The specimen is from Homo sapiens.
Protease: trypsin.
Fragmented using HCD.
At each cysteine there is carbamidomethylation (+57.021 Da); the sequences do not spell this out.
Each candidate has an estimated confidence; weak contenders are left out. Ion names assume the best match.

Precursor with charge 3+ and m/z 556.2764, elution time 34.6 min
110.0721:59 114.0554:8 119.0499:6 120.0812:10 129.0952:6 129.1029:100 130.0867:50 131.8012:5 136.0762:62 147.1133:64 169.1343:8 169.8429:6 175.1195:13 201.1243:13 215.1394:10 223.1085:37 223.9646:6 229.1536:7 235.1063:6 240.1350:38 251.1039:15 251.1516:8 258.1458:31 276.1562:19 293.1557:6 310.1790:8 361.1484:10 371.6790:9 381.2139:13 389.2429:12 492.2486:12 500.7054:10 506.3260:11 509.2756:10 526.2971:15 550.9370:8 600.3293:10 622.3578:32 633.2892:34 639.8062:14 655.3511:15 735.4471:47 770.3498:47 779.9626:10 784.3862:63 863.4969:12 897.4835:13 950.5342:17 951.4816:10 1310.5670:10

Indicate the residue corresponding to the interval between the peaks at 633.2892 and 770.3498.
The distance between the peaks is 137.0606, which fits the residue mass of histidine (H), 137.0589.

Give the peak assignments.
147.1133 -> y1+, 276.1562 -> y2+, 389.2429 -> y3+, 526.2971 -> y4+, 784.3862 -> y6+, 114.0554 -> b1+, 633.2892 -> b5+, 770.3498 -> b6+, 129.1029 -> y1-H2O+, 130.0867 -> y1-NH3+, 258.1458 -> y2-H2O+, 509.2756 -> y4-NH3+, 639.8062 -> y10-H2O++, 251.1516 -> HL internal, 110.0721 -> imm(H), 120.0812 -> imm(F)

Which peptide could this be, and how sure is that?
[Acetyl]-AEKFDHLEEHLEK
Reliability: confident

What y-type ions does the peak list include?
y1, y2, y3, y4 and y6.

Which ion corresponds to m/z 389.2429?
The ion observed at m/z 389.2429 is y3+. It represents the last 3 residues (LEK), charge 1+.

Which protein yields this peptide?
Mediator of RNA polymerase II transcription subunit 10 (MED10, Q9BTT4), residues 2 to 14.

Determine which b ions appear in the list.
b1, b5 and b6.